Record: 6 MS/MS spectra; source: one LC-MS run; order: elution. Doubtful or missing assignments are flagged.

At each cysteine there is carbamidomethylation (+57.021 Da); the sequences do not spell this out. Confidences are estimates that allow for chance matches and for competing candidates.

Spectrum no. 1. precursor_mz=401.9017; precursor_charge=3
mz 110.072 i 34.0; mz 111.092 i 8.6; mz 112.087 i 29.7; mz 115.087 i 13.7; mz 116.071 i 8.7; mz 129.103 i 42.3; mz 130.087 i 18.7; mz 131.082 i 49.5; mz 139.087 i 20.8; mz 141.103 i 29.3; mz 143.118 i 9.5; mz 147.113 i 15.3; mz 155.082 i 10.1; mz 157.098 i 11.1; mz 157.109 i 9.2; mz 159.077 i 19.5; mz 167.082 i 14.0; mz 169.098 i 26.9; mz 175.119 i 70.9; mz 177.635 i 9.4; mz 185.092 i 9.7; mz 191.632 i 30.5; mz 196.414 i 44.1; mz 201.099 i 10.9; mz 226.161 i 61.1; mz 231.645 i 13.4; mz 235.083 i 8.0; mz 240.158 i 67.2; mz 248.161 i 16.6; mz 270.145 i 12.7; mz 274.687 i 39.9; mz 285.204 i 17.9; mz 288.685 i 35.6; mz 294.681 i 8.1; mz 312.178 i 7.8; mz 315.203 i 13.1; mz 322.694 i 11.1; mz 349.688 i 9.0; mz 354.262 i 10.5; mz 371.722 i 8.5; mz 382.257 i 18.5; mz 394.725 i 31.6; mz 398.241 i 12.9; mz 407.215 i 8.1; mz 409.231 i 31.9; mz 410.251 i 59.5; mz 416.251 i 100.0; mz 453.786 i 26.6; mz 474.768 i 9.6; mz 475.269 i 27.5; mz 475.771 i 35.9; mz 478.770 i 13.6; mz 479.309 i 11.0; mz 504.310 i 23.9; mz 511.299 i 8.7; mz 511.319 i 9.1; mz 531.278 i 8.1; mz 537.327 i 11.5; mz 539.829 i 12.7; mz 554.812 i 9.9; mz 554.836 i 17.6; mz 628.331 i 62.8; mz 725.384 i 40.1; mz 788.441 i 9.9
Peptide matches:
1) RKPPPPDPATK: 0.99
Matched peaks:
147.113 → y1 +K
248.161 → y2 +T
416.251 → y4 +PA
531.278 → y5 +D
628.331 → y6 +P
725.384 → y7 +P
285.204 → b2 +RK
382.257 → b3 +P
191.632 → b3^2
479.309 → b4 +P
240.158 → b4^2
288.685 → b5^2 +P
788.441 → b7 +PD
394.725 → b7^2
478.770 → b9^2 +PA
129.103 → y1-18
130.087 → y1-17
116.071 → y2-17^2
398.241 → y4-18
231.645 → b4-17^2
354.262 → a3
270.145 → PAT internal
112.087 → imm. R-17

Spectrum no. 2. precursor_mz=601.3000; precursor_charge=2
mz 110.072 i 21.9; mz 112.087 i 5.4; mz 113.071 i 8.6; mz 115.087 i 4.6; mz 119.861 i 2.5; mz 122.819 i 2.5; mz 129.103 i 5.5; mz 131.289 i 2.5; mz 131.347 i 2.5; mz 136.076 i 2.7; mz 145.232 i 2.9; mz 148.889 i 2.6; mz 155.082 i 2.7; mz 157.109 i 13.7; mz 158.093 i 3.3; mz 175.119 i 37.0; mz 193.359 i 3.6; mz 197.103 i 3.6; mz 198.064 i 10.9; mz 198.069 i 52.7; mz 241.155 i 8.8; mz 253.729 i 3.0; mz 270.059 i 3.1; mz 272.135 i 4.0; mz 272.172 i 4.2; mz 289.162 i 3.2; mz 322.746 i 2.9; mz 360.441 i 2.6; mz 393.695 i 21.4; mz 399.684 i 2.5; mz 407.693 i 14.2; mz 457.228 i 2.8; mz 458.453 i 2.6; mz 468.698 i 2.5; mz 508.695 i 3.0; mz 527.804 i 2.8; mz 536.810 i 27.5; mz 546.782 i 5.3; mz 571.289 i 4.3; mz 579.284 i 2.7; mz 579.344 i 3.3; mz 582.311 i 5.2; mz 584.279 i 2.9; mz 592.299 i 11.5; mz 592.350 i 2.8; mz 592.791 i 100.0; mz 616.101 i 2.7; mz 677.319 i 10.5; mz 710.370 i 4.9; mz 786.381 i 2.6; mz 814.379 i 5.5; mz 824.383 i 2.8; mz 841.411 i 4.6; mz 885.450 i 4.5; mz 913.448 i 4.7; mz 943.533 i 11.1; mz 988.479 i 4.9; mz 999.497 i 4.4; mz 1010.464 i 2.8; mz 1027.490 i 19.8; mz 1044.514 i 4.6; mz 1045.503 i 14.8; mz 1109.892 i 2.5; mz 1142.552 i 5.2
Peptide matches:
1) RGFMQGHVNR: 0.90
Matched peaks:
175.119 → y1 +R
289.162 → y2 +N
582.311 → y5 +GHV
710.370 → y6 +Q
841.411 → y7 +M
988.479 → y8 +F
1045.503 → y9 +G
677.319 → b6
814.379 → b7 +H
407.693 → b7^2
913.448 → b8 +V
457.228 → b8^2
1027.490 → b9 +N
157.109 → y1-18
158.093 → y1-17
272.135 → y2-17
824.383 → y7-17
197.103 → b2-17
1010.464 → b9-17
786.381 → a7
885.450 → a8
999.497 → a9
592.299 → precursor-18^2
592.791 → precursor-17^2
110.072 → imm. H
112.087 → imm. R-17

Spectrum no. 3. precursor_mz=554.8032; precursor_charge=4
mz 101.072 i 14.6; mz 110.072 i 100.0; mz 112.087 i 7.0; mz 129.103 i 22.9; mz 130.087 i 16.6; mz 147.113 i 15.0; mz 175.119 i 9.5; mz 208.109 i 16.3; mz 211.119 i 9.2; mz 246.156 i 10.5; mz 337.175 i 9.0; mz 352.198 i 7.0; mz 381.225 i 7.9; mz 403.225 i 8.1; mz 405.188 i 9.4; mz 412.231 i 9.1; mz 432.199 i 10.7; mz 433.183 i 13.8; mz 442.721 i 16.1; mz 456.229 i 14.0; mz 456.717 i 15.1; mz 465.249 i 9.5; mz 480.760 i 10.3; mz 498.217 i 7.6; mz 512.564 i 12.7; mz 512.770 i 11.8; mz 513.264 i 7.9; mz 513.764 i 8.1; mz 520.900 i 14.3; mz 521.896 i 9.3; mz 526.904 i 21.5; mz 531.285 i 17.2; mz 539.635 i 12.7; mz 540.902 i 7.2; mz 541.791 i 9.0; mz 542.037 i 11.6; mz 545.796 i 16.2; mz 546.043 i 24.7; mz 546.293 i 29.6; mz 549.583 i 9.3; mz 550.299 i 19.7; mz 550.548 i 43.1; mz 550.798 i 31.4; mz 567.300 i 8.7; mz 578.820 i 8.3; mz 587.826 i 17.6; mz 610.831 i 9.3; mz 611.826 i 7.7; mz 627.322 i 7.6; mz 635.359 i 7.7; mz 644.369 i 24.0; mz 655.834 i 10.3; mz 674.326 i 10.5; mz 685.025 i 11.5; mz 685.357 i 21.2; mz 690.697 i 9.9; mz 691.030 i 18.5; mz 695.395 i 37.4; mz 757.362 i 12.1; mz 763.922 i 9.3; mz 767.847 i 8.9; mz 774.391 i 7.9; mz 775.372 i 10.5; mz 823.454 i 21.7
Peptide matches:
1) QPSHLQTHLLTHQGTRPHK: 0.99
Matched peaks:
147.113 → y1 +K
381.225 → y3 +PH
695.395 → y6 +GTR
823.454 → y7 +Q
412.231 → y7^2
480.760 → y8^2 +H
531.285 → y9^2 +T
587.826 → y10^2 +L
644.369 → y11^2 +L
465.249 → b12^3
690.697 → b18^3
129.103 → y1-18
130.087 → y1-17
403.225 → y7-18^2
578.820 → y10-18^2
208.109 → b2-18
432.199 → b4-18
433.183 → b4-17
674.326 → b6-17
337.175 → b6-18^2
774.391 → b7-18
775.372 → b7-17
456.229 → b8-18^2
456.717 → b8-17^2
512.770 → b9-18^2
513.264 → b9-17^2
101.072 → a1
550.299 → precursor-18^4
550.548 → precursor-17^4
352.198 → THL internal
110.072 → imm. H
112.087 → imm. R-17
513.764 → b9-17^2 13C
550.798 → precursor-17^4 13C
691.030 → b18^3 13C

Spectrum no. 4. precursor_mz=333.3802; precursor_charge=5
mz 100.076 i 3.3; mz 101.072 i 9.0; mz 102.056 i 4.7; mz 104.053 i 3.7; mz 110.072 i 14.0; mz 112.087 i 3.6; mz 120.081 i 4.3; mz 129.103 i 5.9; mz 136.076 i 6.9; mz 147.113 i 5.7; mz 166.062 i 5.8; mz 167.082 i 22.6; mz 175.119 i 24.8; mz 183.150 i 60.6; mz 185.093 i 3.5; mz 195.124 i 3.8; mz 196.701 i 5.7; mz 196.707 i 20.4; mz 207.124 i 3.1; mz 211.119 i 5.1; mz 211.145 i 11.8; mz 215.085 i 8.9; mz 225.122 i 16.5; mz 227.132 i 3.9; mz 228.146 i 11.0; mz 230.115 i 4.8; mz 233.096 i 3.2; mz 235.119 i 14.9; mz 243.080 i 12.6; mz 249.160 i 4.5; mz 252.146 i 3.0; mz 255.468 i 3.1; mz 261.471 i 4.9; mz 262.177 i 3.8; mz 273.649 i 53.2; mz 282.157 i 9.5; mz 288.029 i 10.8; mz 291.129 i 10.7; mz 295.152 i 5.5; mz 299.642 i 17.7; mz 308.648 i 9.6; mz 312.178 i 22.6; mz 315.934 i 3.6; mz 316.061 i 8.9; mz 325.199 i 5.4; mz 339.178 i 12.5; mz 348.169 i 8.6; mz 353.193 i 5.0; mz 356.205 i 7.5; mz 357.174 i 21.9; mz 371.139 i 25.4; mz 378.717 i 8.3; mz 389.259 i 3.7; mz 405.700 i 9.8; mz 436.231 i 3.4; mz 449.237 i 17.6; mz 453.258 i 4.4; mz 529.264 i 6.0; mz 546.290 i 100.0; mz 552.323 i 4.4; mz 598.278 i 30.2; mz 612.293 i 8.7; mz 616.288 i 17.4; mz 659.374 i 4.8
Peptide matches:
1) EMQARPPPPIPHHR: 0.99
Matched peaks:
175.119 → y1 +R
312.178 → y2 +H
449.237 → y3 +H
225.122 → y3^2
546.290 → y4 +P
273.649 → y4^2
659.374 → y5 +I
378.717 → y6^2 +P
616.288 → b5
308.648 → b5^2
357.174 → b6^2 +P
405.700 → b7^2 +P
295.152 → y2-17
529.264 → y4-17
243.080 → b2-18
371.139 → b3-18
598.278 → b5-18
299.642 → b5-18^2
348.169 → b6-18^2
102.056 → a1
233.096 → a2
183.150 → PI-28 internal
207.124 → PH-28 internal
211.145 → PI internal
228.146 → AR internal
235.119 → PH internal
325.199 → ARP internal
356.205 → QAR internal
453.258 → QARP internal
101.072 → imm. Q
104.053 → imm. M
110.072 → imm. H
112.087 → imm. R-17

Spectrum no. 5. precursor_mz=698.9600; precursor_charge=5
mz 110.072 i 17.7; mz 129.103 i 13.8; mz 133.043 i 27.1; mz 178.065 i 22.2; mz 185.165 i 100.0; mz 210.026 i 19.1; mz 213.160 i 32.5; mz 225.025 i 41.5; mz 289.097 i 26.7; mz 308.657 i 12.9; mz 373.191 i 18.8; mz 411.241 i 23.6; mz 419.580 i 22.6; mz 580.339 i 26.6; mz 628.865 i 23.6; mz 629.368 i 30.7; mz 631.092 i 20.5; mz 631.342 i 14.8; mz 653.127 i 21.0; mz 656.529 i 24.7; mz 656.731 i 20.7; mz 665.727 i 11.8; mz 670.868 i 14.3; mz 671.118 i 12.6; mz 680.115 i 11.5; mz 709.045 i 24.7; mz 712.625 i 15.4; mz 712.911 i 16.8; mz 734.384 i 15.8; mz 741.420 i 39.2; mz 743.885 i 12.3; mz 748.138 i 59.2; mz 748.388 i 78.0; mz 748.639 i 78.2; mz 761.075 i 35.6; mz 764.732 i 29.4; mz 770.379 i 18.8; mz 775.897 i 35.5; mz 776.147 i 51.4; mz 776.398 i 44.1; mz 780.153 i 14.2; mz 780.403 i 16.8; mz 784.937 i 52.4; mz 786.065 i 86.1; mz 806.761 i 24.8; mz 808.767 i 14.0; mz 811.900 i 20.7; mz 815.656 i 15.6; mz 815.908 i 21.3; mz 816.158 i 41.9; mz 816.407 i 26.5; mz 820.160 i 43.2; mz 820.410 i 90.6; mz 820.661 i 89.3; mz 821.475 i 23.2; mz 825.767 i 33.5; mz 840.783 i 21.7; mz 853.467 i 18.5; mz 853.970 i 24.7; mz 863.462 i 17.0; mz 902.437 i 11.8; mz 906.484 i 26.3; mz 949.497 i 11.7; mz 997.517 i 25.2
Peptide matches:
1) LVCQGSEGALGHGVGPHQHSGPAPPAAVPPPRAGAR via the M+1 peak: 0.45
2) LVCQGSEGALGHGVGPHQ[Deamidated]HSGPAPPAAVPPPRAGAR: 0.25
3) LVCQ[Deamidated]GSEGALGHGVGPHQHSGPAPPAAVPPPRAGAR: 0.20
Matched peaks under the best match:
821.475 → y8
411.241 → y8^2
580.339 → y12^2
628.865 → y13^2 +P
419.580 → y13^3
712.911 → y15^2 +PA
741.420 → y16^2 +G
784.937 → y17^2 +S
853.467 → y18^2 +H
709.045 → y22^3
761.075 → y24^3 +GV
806.761 → y25^3 +H
825.767 → y26^3 +G
863.462 → y27^3 +L
213.160 → b2 +LV
373.191 → b3 +C
185.165 → a2
110.072 → imm. H
133.043 → imm. C(cam)
629.368 → y13^2 13C
853.970 → y18^2 13C

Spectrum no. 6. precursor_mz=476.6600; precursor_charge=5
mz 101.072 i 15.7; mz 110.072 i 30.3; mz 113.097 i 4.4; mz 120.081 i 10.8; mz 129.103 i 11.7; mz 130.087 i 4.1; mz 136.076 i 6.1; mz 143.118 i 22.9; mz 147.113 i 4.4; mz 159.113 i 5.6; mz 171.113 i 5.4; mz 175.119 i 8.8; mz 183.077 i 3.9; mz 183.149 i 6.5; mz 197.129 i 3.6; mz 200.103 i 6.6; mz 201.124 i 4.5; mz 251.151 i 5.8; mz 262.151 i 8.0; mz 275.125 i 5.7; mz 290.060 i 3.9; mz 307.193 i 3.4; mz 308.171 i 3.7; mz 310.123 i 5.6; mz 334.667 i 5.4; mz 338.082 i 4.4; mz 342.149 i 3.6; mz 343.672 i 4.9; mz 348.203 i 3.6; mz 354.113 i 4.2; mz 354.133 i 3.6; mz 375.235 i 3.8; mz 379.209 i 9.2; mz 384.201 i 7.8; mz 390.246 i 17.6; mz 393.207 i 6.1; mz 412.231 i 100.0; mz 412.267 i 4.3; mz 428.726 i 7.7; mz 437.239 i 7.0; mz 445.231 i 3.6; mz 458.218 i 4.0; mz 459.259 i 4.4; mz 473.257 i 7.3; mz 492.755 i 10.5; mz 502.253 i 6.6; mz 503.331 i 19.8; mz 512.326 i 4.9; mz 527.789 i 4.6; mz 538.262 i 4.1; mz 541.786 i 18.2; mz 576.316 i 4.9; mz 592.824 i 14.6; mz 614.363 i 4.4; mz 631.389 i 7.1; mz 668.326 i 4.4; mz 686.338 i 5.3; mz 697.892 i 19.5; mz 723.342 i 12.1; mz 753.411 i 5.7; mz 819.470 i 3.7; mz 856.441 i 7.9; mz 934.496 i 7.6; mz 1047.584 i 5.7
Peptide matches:
1) GIHHGPSVAQPIHLDSTQLSRK via the M+1 peak: 0.85
Matched peaks:
147.113 → y1 +K
390.246 → y3 +SR
503.331 → y4 +L
631.389 → y5 +Q
819.470 → y7 +ST
934.496 → y8 +D
1047.584 → y9 +L
592.824 → y10^2 +H
697.892 → y12^2 +PI
171.113 → b2 +GI
308.171 → b3 +H
445.231 → b4 +H
502.253 → b5 +G
686.338 → b7 +PS
343.672 → b7^2
393.207 → b8^2 +V
856.441 → b9 +A
428.726 → b9^2
492.755 → b10^2 +Q
129.103 → y1-18
130.087 → y1-17
614.363 → y5-17
307.193 → y5-18^2
753.411 → y13-17^2
668.326 → b7-18
334.667 → b7-18^2
384.201 → b8-18^2
143.118 → a2
200.103 → AQ internal
201.124 → LS internal
251.151 → IH internal
275.125 → HH internal
348.203 → PIH internal
576.316 → PIHLD internal
101.072 → imm. Q
110.072 → imm. H

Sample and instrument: Organism: Homo sapiens. The sample: strain: HEK293; material: cells; fraction: 09. For digestion, trypsin was used. Peptides were fragmented with HCD.